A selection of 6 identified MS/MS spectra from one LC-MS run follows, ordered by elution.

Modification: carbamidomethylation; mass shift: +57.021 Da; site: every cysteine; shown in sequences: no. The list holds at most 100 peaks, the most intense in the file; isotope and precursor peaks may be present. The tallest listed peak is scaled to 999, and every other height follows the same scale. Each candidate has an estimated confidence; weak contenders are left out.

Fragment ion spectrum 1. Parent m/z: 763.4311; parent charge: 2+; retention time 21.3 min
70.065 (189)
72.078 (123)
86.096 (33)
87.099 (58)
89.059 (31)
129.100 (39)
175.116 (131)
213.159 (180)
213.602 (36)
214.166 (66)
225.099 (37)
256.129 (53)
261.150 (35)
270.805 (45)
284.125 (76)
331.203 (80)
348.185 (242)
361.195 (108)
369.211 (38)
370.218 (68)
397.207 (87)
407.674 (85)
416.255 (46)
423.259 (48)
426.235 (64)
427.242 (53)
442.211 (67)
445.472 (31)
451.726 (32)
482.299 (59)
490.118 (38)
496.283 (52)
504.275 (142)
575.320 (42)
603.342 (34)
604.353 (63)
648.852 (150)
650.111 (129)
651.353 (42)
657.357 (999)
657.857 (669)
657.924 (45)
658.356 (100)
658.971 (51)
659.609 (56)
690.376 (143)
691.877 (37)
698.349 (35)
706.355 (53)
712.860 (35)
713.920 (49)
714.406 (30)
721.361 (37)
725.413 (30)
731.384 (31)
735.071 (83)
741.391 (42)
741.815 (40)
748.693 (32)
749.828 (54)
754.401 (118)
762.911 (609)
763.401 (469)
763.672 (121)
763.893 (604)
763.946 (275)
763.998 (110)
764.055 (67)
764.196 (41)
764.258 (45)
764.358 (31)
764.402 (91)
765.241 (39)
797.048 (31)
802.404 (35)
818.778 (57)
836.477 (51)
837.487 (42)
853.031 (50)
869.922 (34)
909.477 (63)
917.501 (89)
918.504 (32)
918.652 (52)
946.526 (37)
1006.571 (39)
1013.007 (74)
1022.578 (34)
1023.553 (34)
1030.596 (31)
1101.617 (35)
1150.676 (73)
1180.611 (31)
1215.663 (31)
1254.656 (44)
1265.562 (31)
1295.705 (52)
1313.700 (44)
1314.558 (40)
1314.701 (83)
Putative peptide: VLPDAIVQSVGVSGGK
Assignment confidence: almost certain, 99%
Matched peaks: 70.065 = immonium P, 72.078 = immonium V, 86.096 = immonium L/I, 129.100 = y1-H2O, 213.159 = b2, 261.150 = y3, 348.185 = y4, 397.207 = int LPDA, 496.283 = b5, 504.275 = y6, 603.342 = y7, 648.852 = y14-NH3^2+, 657.357 = y14^2+, 657.857 = y14^2+ M+1, 658.356 = y14^2+ M+2, 690.376 = y8, 836.477 = b8, 837.487 = b8 M+1, 917.501 = y10, 918.504 = y10 M+1, 1022.578 = b10, 1030.596 = y11, 1101.617 = y12, 1295.705 = y14-H2O, 1313.700 = y14

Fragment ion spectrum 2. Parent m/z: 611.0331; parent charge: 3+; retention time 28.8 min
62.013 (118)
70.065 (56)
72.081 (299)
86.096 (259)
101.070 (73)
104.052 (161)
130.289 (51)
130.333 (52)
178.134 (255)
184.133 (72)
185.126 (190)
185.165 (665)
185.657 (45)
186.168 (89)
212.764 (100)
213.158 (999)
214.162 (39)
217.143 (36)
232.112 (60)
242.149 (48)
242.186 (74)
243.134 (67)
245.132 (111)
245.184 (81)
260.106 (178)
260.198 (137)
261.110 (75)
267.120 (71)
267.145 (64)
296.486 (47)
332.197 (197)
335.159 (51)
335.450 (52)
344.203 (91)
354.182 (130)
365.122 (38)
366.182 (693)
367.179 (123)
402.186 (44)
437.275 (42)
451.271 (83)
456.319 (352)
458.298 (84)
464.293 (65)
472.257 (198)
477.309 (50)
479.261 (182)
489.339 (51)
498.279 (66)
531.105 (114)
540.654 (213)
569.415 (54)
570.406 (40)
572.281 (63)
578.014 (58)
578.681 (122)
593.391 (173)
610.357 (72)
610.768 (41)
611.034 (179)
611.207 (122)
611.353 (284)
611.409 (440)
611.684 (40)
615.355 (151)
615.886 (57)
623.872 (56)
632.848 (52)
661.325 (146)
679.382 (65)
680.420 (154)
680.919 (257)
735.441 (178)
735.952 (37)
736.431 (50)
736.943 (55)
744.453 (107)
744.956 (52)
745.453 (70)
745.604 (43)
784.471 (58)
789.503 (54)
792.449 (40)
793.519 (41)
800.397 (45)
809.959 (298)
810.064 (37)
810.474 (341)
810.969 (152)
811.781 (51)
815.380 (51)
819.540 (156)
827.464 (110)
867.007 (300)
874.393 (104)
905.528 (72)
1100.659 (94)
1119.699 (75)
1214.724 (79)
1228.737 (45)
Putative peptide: VLMQLQADILHIPVIK
Assignment confidence: highly likely, 90%
Protein: glycerol kinase (GK2, F6UEE0)
Organism: Equus caballus
Matched peaks: 70.065 = immonium P, 72.081 = immonium V, 86.096 = immonium L/I, 101.070 = immonium Q, 104.052 = immonium M, 185.165 = a2, 186.168 = a2 M+1, 213.158 = b2, 214.162 = b2 M+1, 242.186 = y2-H2O, 260.198 = y2, 344.203 = b3, 456.319 = y4, 458.298 = y8-NH3^2+, 472.257 = b4, 479.261 = int DILH, 611.034 = parent^3+, 615.355 = y11-NH3^2+, 623.872 = y11^2+, 679.382 = b12-H2O^2+, 680.420 = y12^2+, 735.441 = y13-H2O^2+, 744.453 = y13^2+, 744.956 = y13^2+ M+1, 745.453 = y13^2+ M+2, 809.959 = y14^2+, 819.540 = y7, 1100.659 = y10-H2O, 1228.737 = y11-H2O

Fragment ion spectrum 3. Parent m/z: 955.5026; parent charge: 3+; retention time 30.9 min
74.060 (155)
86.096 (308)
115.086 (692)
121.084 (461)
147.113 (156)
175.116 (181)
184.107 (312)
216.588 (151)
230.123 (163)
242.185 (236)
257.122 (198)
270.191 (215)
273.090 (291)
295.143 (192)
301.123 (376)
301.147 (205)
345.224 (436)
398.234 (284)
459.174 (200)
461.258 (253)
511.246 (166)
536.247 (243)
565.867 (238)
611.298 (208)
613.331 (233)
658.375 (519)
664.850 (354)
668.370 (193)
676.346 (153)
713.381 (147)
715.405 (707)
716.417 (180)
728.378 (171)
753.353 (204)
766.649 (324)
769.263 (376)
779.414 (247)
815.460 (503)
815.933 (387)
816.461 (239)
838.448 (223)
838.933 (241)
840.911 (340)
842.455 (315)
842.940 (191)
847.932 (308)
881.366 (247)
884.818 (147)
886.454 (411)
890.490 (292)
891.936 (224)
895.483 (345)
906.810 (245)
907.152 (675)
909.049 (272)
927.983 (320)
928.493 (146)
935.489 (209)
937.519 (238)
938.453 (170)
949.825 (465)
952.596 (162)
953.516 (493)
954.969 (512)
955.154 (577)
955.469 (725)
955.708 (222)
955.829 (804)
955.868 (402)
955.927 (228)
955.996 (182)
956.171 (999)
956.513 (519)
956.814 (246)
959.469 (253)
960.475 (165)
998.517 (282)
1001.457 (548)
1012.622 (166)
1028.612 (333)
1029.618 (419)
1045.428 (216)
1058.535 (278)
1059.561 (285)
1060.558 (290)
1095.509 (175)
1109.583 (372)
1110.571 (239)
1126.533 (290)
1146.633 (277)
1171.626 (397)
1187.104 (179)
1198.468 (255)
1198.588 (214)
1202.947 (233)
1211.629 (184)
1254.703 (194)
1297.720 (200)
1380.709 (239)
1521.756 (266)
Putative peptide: KLDSLTTSFGFPVGAATLVDEVGVDVAR
Assignment confidence: highly likely, 90%
Matched peaks: 74.060 = immonium T, 86.096 = immonium L/I, 175.116 = y1, 242.185 = b2, 301.147 = int GAAT, 345.224 = y3, 658.375 = b6, 715.405 = y7, 838.448 = b17-H2O^2+, 838.933 = b17-NH3^2+, 895.483 = b18-NH3^2+, 927.983 = y19-NH3^2+, 949.825 = parent-NH3^3+, 953.516 = b19^2+, 959.469 = y9, 960.475 = y9 M+1, 1058.535 = y10, 1171.626 = y11

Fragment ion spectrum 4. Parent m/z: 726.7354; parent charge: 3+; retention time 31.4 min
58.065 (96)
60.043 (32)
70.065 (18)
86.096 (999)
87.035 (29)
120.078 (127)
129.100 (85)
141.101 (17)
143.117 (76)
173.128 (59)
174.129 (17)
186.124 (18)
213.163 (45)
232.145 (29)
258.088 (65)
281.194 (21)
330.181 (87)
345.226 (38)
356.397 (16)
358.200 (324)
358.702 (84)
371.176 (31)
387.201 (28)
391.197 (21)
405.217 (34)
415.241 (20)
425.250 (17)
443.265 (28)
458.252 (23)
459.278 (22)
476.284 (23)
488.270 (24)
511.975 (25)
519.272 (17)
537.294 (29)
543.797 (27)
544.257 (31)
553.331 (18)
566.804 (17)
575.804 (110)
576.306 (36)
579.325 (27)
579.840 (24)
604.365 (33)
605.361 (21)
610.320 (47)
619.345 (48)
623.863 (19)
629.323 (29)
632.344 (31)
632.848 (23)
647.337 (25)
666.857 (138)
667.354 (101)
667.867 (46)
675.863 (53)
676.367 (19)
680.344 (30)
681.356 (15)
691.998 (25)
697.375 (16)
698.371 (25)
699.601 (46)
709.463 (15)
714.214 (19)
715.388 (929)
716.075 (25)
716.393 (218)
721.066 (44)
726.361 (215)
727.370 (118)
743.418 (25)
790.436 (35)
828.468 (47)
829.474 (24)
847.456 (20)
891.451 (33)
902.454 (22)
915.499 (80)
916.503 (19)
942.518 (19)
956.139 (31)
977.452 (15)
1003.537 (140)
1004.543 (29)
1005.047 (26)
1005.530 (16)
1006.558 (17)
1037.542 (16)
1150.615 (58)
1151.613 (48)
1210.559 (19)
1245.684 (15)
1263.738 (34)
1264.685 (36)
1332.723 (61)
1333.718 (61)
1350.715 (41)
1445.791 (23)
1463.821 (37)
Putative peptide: GLYGIKEEIFLSIPCILGR
Assignment confidence: almost certain, 99%
Protein: L-lactate dehydrogenase (LDHC, A0A5F5PIH4)
Organism: Equus caballus
Matched peaks: 60.043 = immonium S, 70.065 = immonium P, 86.096 = immonium L/I, 120.078 = immonium F, 143.117 = a2, 258.088 = int PC, 345.226 = y3, 358.200 = y6^2+, 358.702 = y6^2+ M+1, 387.201 = int CIL, 391.197 = b4, 458.252 = y8^2+, 566.804 = b10-H2O^2+, 575.804 = b10^2+, 576.306 = b10^2+ M+1, 579.325 = y10-H2O^2+, 632.344 = b11^2+, 632.848 = b11^2+ M+1, 666.857 = b12-H2O^2+, 667.354 = b12-H2O^2+ M+1, 675.863 = b12^2+, 676.367 = b12^2+ M+1, 698.371 = y6-NH3, 715.388 = y6, 716.393 = y6 M+1, 721.066 = parent-NH3^3+, 743.418 = b7-H2O, 828.468 = y7, 829.474 = y7 M+1, 915.499 = y8, 916.503 = y8 M+1, 1003.537 = b9, 1004.543 = b9 M+1, 1150.615 = b10, 1151.613 = b10 M+1, 1245.684 = b11-H2O, 1332.723 = b12-H2O, 1333.718 = b12-NH3, 1350.715 = b12, 1445.791 = b13-H2O, 1463.821 = b13

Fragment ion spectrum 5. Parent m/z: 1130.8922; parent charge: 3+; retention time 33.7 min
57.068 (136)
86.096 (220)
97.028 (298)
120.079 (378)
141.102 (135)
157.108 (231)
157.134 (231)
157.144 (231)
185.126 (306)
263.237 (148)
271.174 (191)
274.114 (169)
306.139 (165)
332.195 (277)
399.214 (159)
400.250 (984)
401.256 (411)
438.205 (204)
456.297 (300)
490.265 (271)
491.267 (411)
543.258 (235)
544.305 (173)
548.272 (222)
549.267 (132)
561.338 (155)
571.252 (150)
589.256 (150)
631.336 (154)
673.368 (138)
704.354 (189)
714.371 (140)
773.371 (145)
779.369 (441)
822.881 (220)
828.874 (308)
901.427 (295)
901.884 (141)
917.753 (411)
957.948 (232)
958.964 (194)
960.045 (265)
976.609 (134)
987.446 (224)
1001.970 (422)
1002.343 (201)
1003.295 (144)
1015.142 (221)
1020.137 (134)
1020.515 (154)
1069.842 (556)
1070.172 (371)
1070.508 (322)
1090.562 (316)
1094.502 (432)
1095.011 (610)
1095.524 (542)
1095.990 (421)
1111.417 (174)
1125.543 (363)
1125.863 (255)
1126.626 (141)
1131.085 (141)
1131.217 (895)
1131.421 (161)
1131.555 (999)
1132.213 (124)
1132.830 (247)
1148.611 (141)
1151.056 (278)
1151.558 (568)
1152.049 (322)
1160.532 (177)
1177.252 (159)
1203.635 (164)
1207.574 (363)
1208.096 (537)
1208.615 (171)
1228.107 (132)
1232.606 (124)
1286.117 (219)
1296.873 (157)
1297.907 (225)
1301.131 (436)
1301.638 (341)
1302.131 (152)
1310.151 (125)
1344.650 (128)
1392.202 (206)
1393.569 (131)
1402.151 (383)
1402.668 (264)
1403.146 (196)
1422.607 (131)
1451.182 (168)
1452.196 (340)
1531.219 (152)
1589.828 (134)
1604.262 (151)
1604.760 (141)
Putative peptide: ALFGTVDSWLIWSLTGGVNGGVHCTDVTNASR
Assignment confidence: highly likely, 90%
Protein: glycerol kinase (GK2, F6UEE0)
Organism: Equus caballus
Matched peaks: 86.096 = immonium L/I, 120.079 = immonium F, 157.108 = y1-H2O, 157.134 = a2, 185.126 = b2, 332.195 = b3, 490.265 = b5, 548.272 = y5, 704.354 = b7, 773.371 = b8-H2O, 901.427 = y18^2+, 957.948 = y19^2+, 1090.562 = b10, 1094.502 = y21^2+, 1095.011 = y21^2+ M+1, 1151.056 = y22^2+, 1151.558 = y22^2+ M+1, 1160.532 = y10, 1203.635 = b11, 1207.574 = y23^2+, 1451.182 = y27^2+, 1589.828 = b14

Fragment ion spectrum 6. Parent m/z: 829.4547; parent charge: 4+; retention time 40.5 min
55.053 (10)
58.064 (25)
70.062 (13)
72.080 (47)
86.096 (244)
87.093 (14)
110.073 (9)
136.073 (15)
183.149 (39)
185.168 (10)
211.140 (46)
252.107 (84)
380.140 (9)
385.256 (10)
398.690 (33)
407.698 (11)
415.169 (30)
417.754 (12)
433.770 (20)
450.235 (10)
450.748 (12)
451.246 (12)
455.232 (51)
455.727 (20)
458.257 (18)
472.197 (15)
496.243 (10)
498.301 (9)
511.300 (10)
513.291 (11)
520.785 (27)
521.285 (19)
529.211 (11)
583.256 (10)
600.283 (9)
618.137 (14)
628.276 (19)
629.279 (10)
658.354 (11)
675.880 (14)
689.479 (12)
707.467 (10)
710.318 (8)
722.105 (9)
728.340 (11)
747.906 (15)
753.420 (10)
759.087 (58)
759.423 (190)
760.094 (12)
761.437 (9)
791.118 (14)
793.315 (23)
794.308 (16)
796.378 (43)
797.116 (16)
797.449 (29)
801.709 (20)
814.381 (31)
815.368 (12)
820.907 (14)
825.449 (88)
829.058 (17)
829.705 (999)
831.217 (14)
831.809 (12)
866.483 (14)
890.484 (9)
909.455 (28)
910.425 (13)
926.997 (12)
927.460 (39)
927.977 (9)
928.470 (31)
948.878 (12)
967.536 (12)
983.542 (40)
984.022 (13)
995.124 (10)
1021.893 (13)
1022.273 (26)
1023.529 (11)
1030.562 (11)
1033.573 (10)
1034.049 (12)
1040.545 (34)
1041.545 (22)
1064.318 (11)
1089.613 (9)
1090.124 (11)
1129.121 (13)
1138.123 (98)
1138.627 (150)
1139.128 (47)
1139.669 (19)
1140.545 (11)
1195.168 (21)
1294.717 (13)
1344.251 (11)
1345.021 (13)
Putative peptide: NHYGGVVSLIPIVLDLMKEWIAHSEKLPR
Assignment confidence: almost certain, 99%
Protein: Sperm acrosome associated 9 (SPACA9, F6V308)
Organism: Equus caballus
Matched peaks: 70.062 = immonium P, 72.080 = immonium V, 86.096 = immonium L/I, 110.073 = immonium H, 136.073 = immonium Y, 252.107 = b2, 385.256 = y3, 398.690 = b8-H2O^2+, 407.698 = b8^2+, 415.169 = b3, 455.232 = b9-H2O^2+, 455.727 = b9-NH3^2+, 458.257 = int SEKL, 472.197 = b4, 520.785 = b10^2+, 521.285 = b10^2+ M+1, 529.211 = b5, 600.283 = a6, 628.276 = b6, 629.279 = b6 M+1, 710.318 = b7-NH3, 759.087 = y19^3+, 796.378 = b8-H2O, 814.381 = b8, 866.483 = y7, 909.455 = b9-H2O, 910.425 = b9-NH3, 926.997 = y15^2+, 927.460 = b9, 928.470 = b9 M+1, 967.536 = y26^3+, 983.542 = y16^2+, 1021.893 = y27^3+, 1023.529 = b10-NH3, 1033.573 = y9-NH3, 1040.545 = b10, 1041.545 = b10 M+1, 1089.613 = y18^2+, 1090.124 = y18^2+ M+1, 1129.121 = y19-H2O^2+, 1138.123 = y19^2+, 1138.627 = y19^2+ M+1, 1139.128 = y19^2+ M+2, 1294.717 = y22^2+, 1344.251 = y23^2+

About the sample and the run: Taxon: Equus caballus. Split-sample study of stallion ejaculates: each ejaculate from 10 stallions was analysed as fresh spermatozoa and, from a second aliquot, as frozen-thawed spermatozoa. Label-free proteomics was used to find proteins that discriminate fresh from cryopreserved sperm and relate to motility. The sample: material: spermatozoa; method: reversed-phase UHPLC, positive ESI, Q-TOF, auto MS/MS, label-free. Peptides were produced with trypsin as the protease. The method of fragmentation was CID.